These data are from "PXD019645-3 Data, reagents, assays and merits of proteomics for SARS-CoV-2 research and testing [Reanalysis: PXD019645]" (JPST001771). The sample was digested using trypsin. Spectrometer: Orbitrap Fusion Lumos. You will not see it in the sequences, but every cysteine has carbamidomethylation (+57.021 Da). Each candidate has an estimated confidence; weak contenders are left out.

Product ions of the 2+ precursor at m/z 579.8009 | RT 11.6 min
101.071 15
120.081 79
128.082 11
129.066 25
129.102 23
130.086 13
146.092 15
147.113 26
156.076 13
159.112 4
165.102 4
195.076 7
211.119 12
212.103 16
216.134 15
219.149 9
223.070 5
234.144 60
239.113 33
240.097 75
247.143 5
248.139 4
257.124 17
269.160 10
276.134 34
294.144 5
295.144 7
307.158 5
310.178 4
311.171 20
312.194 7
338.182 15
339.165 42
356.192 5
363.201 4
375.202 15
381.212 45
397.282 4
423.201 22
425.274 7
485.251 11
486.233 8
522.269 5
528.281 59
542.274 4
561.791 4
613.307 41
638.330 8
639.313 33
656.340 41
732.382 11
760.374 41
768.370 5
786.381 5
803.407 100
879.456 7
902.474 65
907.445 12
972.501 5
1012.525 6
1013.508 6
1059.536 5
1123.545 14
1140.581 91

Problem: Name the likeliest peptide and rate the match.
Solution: QQVFQFFSK - 0.99

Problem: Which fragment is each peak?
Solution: 803.407 y6, 120.081 immonium F, 240.097 b2-NH3, 902.474 y7, 234.144 y2, 528.281 y4, 381.212 y3, 339.165 b3-NH3, 613.307 b5-H2O, 760.374 b6-H2O, 656.340 y5, 276.134 int. FQ, 239.113 b2-H2O, 639.313 y5-NH3, 147.113 y1, 129.102 y1-H2O, 423.201 int. FQF, 257.124 b2, 338.182 b3-H2O, 375.202 int. QVF, 216.134 y2-H2O, 101.071 a1, 130.086 y1-NH3, 907.445 b7-H2O, 485.251 b4-H2O, 219.149 int. VF-CO, 486.233 b4-NH3, 638.330 y5-H2O, 295.144 int. FF, 1013.508 y8-NH3, 1012.525 y8-H2O, 522.269 int. VFQF, 786.381 y6-NH3, 356.192 b3, 247.143 int. VF, 248.139 int. FQ-CO, 363.201 y3-H2O

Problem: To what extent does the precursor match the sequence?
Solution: The theoretical m/z is 579.8007, which gives an error of +0.3 ppm.

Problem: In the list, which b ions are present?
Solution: b2 and b3.